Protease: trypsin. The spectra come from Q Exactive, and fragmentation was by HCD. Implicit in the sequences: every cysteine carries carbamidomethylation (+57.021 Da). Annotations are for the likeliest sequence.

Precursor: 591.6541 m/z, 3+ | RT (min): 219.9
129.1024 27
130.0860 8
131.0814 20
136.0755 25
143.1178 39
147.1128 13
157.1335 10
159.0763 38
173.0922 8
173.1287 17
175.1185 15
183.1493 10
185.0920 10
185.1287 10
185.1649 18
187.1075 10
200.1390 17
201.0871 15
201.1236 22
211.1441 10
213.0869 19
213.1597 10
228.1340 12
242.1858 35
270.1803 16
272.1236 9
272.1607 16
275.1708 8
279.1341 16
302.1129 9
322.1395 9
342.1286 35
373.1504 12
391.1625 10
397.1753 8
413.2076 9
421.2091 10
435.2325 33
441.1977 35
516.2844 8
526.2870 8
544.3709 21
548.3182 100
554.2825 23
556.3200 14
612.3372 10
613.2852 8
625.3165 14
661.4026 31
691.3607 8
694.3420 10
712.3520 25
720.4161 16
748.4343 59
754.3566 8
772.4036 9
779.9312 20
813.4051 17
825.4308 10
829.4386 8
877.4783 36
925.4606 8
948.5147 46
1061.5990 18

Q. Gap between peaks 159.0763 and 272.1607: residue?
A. Observed difference: 113.0844. Matching residue: leucine or isoleucine (L/I). Residue mass: 113.0841.

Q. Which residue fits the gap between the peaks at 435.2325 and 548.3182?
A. A difference of 113.0857 is observed; it matches leucine or isoleucine (L/I), residue mass 113.0841.

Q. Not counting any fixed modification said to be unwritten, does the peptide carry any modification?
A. No, nothing to report.

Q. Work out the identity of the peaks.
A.
131.0814  a2
136.0755  immonium Y
157.1335  internal AL-CO
159.0763  b2
173.0922  internal AE-CO
173.1287  internal SL-CO
183.1493  internal LP-CO
185.0920  internal PD-CO
185.1287  internal AL
185.1649  internal VL-CO
201.0871  internal AE
201.1236  internal SL
211.1441  internal LP
213.0869  internal PD
213.1597  internal VL
272.1607  b3
279.1341  y2
342.1286  internal PDE
435.2325  y3
441.1977  internal PDEV
548.3182  y4
554.2825  internal PDEVL
613.2852  b6
625.3165  internal PDEVLA
661.4026  y5
694.3420  b7-H2O
712.3520  b7
748.4343  y6
825.4308  b8
829.4386  b15(2+)
877.4783  y7
948.5147  y8
1061.5990  y9

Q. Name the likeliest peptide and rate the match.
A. SALPDEVLAESLIRYP
Reliability: high

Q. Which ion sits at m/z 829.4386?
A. The ion b15(2+) accounts for m/z 829.4386: the first 15 residues (SALPDEVLAESLIRY), charge 2+.

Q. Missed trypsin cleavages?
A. Yes; the enzyme missed 1, after R14.

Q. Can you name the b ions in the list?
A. b2, b3, b6, b7, b8 and b15.

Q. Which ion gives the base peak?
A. m/z 548.3182: y4, the last 4 residues (IRYP), charge 1+.